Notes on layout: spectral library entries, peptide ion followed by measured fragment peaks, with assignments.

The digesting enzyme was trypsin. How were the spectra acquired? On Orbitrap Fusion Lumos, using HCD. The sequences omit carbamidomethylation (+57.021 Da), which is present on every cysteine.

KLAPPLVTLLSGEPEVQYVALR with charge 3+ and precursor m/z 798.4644
178.26=90
178.27=15
190.05=9
199.11=10 int EP-CO
227.10=14 int EP
244.17=21
288.08=48
359.24=14 y3+
373.17=12
391.23=12
401.17=14
458.30=16 y4+
537.80=45 y9++
565.29=9
621.37=15 y5+
636.33=12
735.39=10
736.40=12
749.43=12 y6+
788.41=23
789.41=32
820.53=18 b8+
848.49=22 y7+
933.61=22 b9+
961.46=15
965.49=9
977.54=17 y8+
1046.70=14 b10+
1047.49=16
1048.49=25
1074.59=100 y9+
1091.58=10
1092.60=10
1191.65=10
1194.55=12
1195.56=32
1260.66=11 y11+
1261.66=12 y11+ iso1
1319.79=21 b13+
1347.69=17 y12+
Est. probability: 99%

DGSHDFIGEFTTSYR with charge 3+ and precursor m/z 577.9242
159.09=10
173.13=17
175.12=12 y1+
178.26=100
178.27=30
183.15=12
201.12=32
216.10=14
229.12=10
249.12=33
277.12=15
355.07=20
420.74=10
425.21=19 y3+
512.17=9 b5+
517.23=43
522.28=18
526.26=29 y4+
531.29=27
547.76=13
552.01=23
552.26=30
627.31=35 y5+
628.34=15
659.24=22 b6+
665.36=10
756.37=9 y6-H2O+
772.33=16 b7+
774.38=19 y6+
830.35=12
832.45=11
833.42=11
840.49=9
841.49=11
878.46=30
879.45=22
958.39=13 b9+
961.44=11
1007.51=10
1246.89=11
Est. probability: 99%

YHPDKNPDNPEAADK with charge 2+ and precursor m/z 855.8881
147.11=3 y1+
166.06=16
178.26=18
178.27=6
226.12=3
228.11=8
235.12=4 int HP
262.14=6 y2+
273.13=25 a2+
284.10=35
298.14=3 int PEA
301.13=100 b2+
301.15=3
333.18=4 y3+
341.18=7 int PDK
404.21=9 y4+
455.22=9 int PDKN
513.21=3 b4+
630.31=16 y6+
667.30=3 int PDKNPD
705.83=19 y13++
737.34=4 b6-H2O+
744.35=12 y7+
756.34=4
774.36=9 y14++
781.35=7
792.35=15
847.38=5 parent-NH3++
956.43=26 y9+
967.43=3 b8+
1053.44=4 y10-NH3+
1070.47=16 y10+
1078.48=4
1149.51=5
1198.57=8 y11+
1264.54=9
1313.60=5 y12+
1393.62=5 y13-NH3+
1394.65=3
1410.65=75 y13+
Est. probability: 99%

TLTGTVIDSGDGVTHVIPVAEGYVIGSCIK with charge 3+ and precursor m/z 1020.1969
178.27=100
187.14=65 a2+
204.13=10
215.14=22 b2+
242.11=11
438.23=9
456.25=12 b5-H2O+
486.64=6
537.30=10
555.31=18 b6-H2O+
564.28=18 y5+
677.36=15 y6+
697.37=7
776.44=10 y7+
868.38=10
981.46=27
996.52=13 y9+
1000.04=9 y19++
1015.52=9
1086.56=9
1094.54=19
1116.57=11
1129.57=10 y22++
1130.08=24 y22++ iso1
1163.61=6
1187.09=17 y23++
1187.59=39 y23++ iso1
1193.61=8
1196.59=16 y11+
1243.63=20 y24++
1293.16=13 y25++
1300.68=12
1363.69=7 y27-NH3++
1372.21=10 y27++
1392.72=82 y13+
1422.72=16 y28++
1452.73=8
1505.80=19 y14+
1507.80=11
1604.86=7 y15+
Est. probability: 99%